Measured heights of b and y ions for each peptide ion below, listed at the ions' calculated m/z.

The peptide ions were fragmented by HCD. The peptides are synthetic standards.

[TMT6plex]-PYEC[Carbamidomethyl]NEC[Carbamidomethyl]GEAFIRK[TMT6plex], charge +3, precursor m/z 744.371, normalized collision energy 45
327.223 4 b1
376.276 100 y1
432.287 14 y5++
490.286 48 b2
532.377 4 y2
605.334 7 y8++
619.329 64 b3
645.461 4 y3
669.856 2 y9++
726.877 2 y10++
779.360 27 b4
792.529 5 y4
806.892 4 y11++
863.566 14 y5
893.402 26 b5
1022.445 18 b6
1049.630 11 y7
1182.476 3 b7
1209.661 20 y8
1239.497 6 b8
1338.704 6 y9
1368.540 8 b9
1439.577 3 b10
1452.747 7 y10
1612.777 6 y11
1741.820 3 y12

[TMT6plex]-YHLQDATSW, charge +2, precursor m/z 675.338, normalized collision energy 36
205.097 21 y1
292.129 18 y2
386.221 24 b4++
393.234 19 b1
443.735 100 b5++
479.253 15 b6++
529.777 1 b7++
530.292 87 b2
643.377 47 b3
771.435 13 b4
886.462 36 b5
957.499 13 b6
1058.547 3 b7

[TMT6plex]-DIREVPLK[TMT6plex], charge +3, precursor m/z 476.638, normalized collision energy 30
293.710 12 y3++
307.695 7 b3++
345.197 49 b1
372.216 12 b4++
376.276 7 y1
421.750 15 b5++
489.360 2 y2
542.358 100 y7++
586.413 20 y3
685.481 2 y4

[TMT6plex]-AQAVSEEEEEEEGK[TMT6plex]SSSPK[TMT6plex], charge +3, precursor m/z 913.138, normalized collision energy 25
301.207 64 b1
376.276 20 y1
429.266 59 b2
473.328 100 y2
500.303 65 b3
546.345 15 y6++
560.361 25 y3
574.856 90 y7++
599.371 68 b4
639.377 44 y8++
647.393 25 y4
686.403 19 b5
703.898 36 y9++
734.425 47 y5
768.419 27 y10++
815.446 23 b6
832.941 25 y11++
897.462 27 y12++

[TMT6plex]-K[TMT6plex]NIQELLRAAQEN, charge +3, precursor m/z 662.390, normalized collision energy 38
133.061 54 y1
262.103 9 y2
294.218 34 b1++
351.239 100 b2++
390.162 5 y3
407.781 69 b3++
461.199 2 y4
471.810 67 b4++
536.332 99 b5++
587.428 9 b1
592.874 78 b6++
649.416 40 b7++
688.337 7 y6
701.471 8 b2
727.466 6 b8++
762.985 6 b9++
798.503 13 b10++
801.421 10 y7
814.555 4 b3
862.533 14 b11++
914.505 71 y8
927.054 6 b12++
1043.548 15 y9
1071.656 3 b5
1171.607 14 y10
1184.740 2 b6
1284.691 4 y11
1297.824 2 b7
1398.734 7 y12

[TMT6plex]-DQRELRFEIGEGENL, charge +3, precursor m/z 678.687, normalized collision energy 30
132.102 12 y1
246.145 13 y2
315.182 3 b3++
345.197 100 b1
379.703 5 b4++
514.296 5 b6++
652.351 12 b8++
737.404 3 b10++
801.925 8 b11++
830.436 8 b12++
845.431 28 y14++
894.958 22 b13++
951.979 13 b14++

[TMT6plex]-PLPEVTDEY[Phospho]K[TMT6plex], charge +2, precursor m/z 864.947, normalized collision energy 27
376.276 11 y1
440.307 100 b2
619.305 12 y2
645.297 4 y8++
666.402 13 b4
748.348 20 y3
765.471 10 b5
863.375 7 y4
964.423 13 y5
981.545 25 b7
1063.491 9 y6
1110.588 5 b8
1289.586 57 y8
1402.670 3 y9

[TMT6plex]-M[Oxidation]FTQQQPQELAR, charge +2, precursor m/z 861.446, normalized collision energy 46
175.119 100 y1
246.156 19 y2
359.240 40 y3
377.206 16 b1
488.283 10 y4
524.274 5 b2
616.341 3 y5
625.322 7 b3
713.394 44 y6
753.380 6 b4
841.453 7 y7
881.439 3 b5
969.511 6 y8
1009.497 1 b6
1097.570 24 y9
1198.617 6 y10
1345.686 6 y11

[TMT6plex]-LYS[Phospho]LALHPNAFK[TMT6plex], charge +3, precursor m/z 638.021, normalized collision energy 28
343.254 6 b1
376.276 19 y1
403.242 90 y5++
471.772 27 y6++
506.318 6 b2
523.344 17 y2
528.314 7 y7++
554.294 31 b7++
563.832 7 y8++
594.381 21 y3
620.374 19 y9++
659.842 5 b9++
695.360 3 b10++
708.424 18 y4
805.477 100 y5
857.437 11 b5
942.536 4 y6
970.521 19 b6
1107.580 8 b7

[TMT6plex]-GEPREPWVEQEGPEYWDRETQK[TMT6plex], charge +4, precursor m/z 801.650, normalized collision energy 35
287.192 17 b1
335.198 33 b4++
376.276 94 y1
399.719 17 b5++
416.234 100 b2
445.766 61 y5++
504.334 28 y2
541.285 17 b7++
590.819 17 b8++
605.382 28 y3
655.341 33 b9++
677.851 39 y8++
719.370 33 b10++
734.425 28 y4
742.373 11 y9++
783.891 39 b11++
790.899 28 y10++
798.431 11 b5
812.402 39 b12++
819.410 61 y11++
883.931 17 y12++
925.450 50 b14++
930.122 61 y20+++
947.960 22 y13++
1006.981 22 b15++
1012.482 33 y14++
1155.055 11 y16++
1157.534 22 b17++
1203.582 22 y17++
1309.674 11 b9

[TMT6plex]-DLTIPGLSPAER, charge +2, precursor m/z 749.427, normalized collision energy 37
175.119 35 y1
304.162 2 y2
345.197 44 b1
458.281 25 b2
472.251 11 y4
559.329 72 b3
672.413 54 b4
729.389 6 y7
769.466 1 b5
826.442 100 y8
939.526 20 y9
1026.603 9 b8
1040.573 20 y10
1123.656 1 b9
1153.658 28 y11
1323.736 5 b11